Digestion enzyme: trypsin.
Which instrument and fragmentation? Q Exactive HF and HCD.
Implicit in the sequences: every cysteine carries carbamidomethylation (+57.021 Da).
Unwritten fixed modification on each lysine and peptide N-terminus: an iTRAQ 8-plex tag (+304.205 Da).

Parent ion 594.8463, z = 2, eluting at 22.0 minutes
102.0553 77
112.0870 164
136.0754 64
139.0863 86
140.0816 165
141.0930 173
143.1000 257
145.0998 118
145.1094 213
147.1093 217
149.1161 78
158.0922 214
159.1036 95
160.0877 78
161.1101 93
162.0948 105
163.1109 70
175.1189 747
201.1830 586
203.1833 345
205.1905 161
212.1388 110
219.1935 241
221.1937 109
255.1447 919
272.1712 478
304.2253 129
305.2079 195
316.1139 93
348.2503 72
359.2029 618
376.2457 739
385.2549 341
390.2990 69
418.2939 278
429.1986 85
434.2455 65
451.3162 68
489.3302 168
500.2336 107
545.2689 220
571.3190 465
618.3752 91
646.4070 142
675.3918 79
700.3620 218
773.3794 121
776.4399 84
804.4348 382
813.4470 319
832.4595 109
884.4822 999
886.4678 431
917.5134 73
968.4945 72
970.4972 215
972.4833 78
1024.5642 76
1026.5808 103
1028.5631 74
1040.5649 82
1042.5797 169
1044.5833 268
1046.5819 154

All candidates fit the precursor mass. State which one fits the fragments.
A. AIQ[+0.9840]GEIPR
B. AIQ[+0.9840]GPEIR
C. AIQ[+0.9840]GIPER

(A)

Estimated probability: 0.99
Ions assigned: 175.1189 [y1 +R]; 272.1712 [y2 +P]; 385.2549 [y3 +I]; 571.3190 [y5 +GE]; 700.3620 [y6 +Q[+0.9840]]; 813.4470 [y7 +I]; 376.2457 [b1 +A]; 489.3302 [b2 +I]; 618.3752 [b3 +Q[+0.9840]]; 675.3918 [b4 +G]; 804.4348 [b5 +E]; 917.5134 [b6 +I]; 158.0922 [y1-NH3]; 255.1447 [y2-NH3]; 348.2503 [a1]; 776.4399 [a5]; 316.1139 [internal Q[+0.9840]GE]; 429.1986 [internal IQ[+0.9840]GE]; 102.0553 [imm(E)]; 112.0870 [imm(R-NH3)]